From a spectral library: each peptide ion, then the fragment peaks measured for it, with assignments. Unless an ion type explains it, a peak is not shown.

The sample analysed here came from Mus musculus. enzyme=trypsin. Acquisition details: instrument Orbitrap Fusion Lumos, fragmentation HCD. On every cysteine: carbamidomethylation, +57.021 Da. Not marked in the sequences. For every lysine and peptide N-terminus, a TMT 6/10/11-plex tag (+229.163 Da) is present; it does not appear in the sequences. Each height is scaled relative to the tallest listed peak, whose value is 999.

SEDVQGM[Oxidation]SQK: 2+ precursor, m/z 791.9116
230.170 / 123 = whole tag
289.207 / 34 = a1
376.275 / 51 = y1
418.250 / 23 = a2
446.244 / 22 = b2
504.334 / 46 = y2
533.273 / 22 = a3
561.271 / 190 = b3
591.364 / 69 = y3
660.339 / 72 = b4
674.404 / 24 = y4-CH4SO
731.425 / 54 = y5-CH4SO
759.911 / 999 = precursor-CH4SO++
760.403 / 39 = a5
788.399 / 55 = b5
795.420 / 27 = y5
845.420 / 47 = b6
859.483 / 32 = y6-CH4SO
958.550 / 76 = y7-CH4SO
1022.552 / 22 = y7
1143.546 / 35 = b9-CH4SO
Estimated confidence: 0.99

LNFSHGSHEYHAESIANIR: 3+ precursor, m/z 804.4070
175.119 / 188 = y1
230.170 / 240 = whole tag
343.254 / 84 = b1
443.242 / 111 = b6++
457.297 / 174 = b2
473.283 / 111 = y4
486.759 / 133 = b7++
505.772 / 108 = y9++
546.283 / 151 = b8-H2O++
555.288 / 223 = b8++
576.371 / 144 = a3
604.366 / 189 = b3
619.810 / 479 = b9++
663.403 / 95 = a4
673.398 / 370 = y6
691.398 / 409 = b4
701.341 / 259 = b10++
769.871 / 156 = b11++
800.462 / 147 = a5
802.442 / 464 = y7
828.457 / 248 = b5
873.479 / 999 = y8
885.479 / 257 = b6
904.422 / 111 = y16++
944.515 / 180 = a7
954.500 / 157 = b7-H2O
972.510 / 343 = b7
1010.538 / 714 = y9
1109.568 / 92 = b8
1173.601 / 646 = y10
1238.612 / 120 = b9
1302.644 / 334 = y11
1439.704 / 90 = y12
1583.755 / 143 = y14
Estimated confidence: 0.99

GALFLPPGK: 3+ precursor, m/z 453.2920
120.081 / 165 = F immonium
230.170 / 681 = whole tag
265.678 / 338 = y3++
287.192 / 75 = b1
314.205 / 136 = y4++
330.234 / 169 = a2
358.229 / 447 = b2
376.276 / 314 = y1
433.297 / 508 = y2
443.318 / 255 = a3
471.312 / 999 = b3
530.350 / 965 = y3
590.386 / 332 = a4
618.381 / 732 = b4
627.402 / 187 = y4
703.471 / 68 = a5
731.464 / 116 = b5
Estimated confidence: 0.99